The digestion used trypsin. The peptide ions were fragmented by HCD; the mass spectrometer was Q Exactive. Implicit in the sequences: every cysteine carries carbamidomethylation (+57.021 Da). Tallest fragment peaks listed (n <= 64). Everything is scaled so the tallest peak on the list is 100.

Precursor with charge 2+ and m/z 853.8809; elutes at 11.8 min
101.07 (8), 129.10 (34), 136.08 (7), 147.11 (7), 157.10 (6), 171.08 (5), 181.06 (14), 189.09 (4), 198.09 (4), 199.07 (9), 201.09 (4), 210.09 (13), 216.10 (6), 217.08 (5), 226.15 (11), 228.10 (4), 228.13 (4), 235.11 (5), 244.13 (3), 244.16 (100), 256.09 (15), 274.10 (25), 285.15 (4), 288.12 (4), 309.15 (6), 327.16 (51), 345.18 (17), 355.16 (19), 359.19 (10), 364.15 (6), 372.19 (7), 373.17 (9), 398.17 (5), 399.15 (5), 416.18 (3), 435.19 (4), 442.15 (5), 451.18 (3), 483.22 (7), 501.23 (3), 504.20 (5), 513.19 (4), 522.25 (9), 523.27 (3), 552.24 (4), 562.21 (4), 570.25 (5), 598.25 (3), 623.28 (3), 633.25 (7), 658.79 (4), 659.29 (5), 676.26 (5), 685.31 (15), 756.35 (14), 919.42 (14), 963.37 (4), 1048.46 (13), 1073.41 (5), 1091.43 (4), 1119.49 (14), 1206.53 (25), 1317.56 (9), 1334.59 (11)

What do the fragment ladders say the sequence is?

The 2+ precursor at m/z 853.8809 corresponds to a neutral mass of 1705.747 Da.

From a start of water plus a proton (19.018), the y ions read from the C-terminal end:
y1 147.11: +128.09 = K
y2 244.16: +97.05 = P
y3 359.19: +115.03 = D
y4 522.25: +163.06 = Y
y5 685.31: +163.06 = Y
y6 756.35: +71.04 = A
y7 919.42: +163.07 = Y
y8 1048.46: +129.04 = E
y9 1119.49: +71.03 = A
y10 1206.53: +87.04 = S
y11 1334.59: +128.06 = Q
The gap from the last y ion to the whole peptide (MH+) is 372.16, which corresponds to a gap consistent with W + W

In the b series, reading runs from the N-terminus and begins at a proton (1.007):
b2 217.08: +216.07 = a gap (could be D + T, or E + S, in either order)
b3 274.10: +57.02 = G
b4 373.17: +99.07 = V
b5 501.23: +128.06 = Q
b7 659.29: +158.06 = a gap (could be A + S, or G + T, in either order)

Result: [216.07]GVQSAEYAYYDPK, incomplete where a mass is shown.

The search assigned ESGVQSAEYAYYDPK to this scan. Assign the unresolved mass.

The gap of 216.07 is ES, calculated 216.075.
Peptide mass: 1705.747 Da (calculated).

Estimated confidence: firm, 99%
Fragment matches:
immonium Q	101.07
y1-H2O	129.10
immonium Y	136.08
y1	147.11
int GV	157.10
a2	189.09
int QS-H2O	198.09
b2-H2O	199.07
int AE	201.09
int QS	216.10
b2	217.08
y2-H2O	226.15
int VQ	228.13
int YA	235.11
int SGV	244.13
y2	244.16
b3-H2O	256.09
b3	274.10
int GVQ	285.15
int SAE	288.12
a4	345.18
b4-H2O	355.16
y3	359.19
int AEY	364.15
int SGVQ	372.19
b4	373.17
int YAY	398.17
int QSAE	416.18
int AEYA	435.19
int SAEY	451.18
b5-H2O	483.22
b5	501.23
y4	522.25
b6-H2O	570.25
y11-H2O^2+	658.79
b7	659.29
y5	685.31
y6	756.35
y7	919.42
y8	1048.46
y9	1119.49
y10	1206.53
y11-NH3	1317.56
y11	1334.59